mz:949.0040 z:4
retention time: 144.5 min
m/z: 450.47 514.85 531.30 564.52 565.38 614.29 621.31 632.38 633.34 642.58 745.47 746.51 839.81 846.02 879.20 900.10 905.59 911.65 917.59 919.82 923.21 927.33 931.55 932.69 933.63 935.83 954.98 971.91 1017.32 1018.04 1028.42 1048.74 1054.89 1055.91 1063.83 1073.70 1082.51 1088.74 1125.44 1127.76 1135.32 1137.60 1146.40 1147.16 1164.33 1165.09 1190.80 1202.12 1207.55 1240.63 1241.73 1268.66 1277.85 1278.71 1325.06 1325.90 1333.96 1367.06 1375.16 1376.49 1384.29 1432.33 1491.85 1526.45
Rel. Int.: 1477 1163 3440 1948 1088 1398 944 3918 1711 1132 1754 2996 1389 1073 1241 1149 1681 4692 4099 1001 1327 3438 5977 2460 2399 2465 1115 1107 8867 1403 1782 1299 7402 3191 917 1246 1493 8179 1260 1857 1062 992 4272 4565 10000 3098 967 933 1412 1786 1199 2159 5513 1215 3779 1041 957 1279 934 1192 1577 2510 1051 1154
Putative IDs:
#1 (tmt)-GSIPTDVEVLPTETEIHNEPFLTLWLTQVER | 0.90
PTMs: a TMT 6/10/11-plex tag on the N-terminus | Molecular formula: C169[13C]4H271N40[15N]O54 | Precursor error: +1.2 ppm | Explained intensity: 20% | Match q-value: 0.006
Assignments: y4 (531.30); y5 (632.38); y5 iso1 (633.34); y6 (745.47); y7 (931.55); y7 iso1 (932.69); b19(2+) (1146.40); b10 (1240.63); b22(2+) (1325.06); y22(2+) (1333.96); b23(2+) (1375.16)

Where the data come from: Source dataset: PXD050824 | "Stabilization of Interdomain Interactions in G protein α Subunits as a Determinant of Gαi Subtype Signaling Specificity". The sample was sourced from Homo sapiens. For digestion, trypsin was used. Acquired on Orbitrap Fusion with CID. Fragment m/z values are accurate only to about 0.5.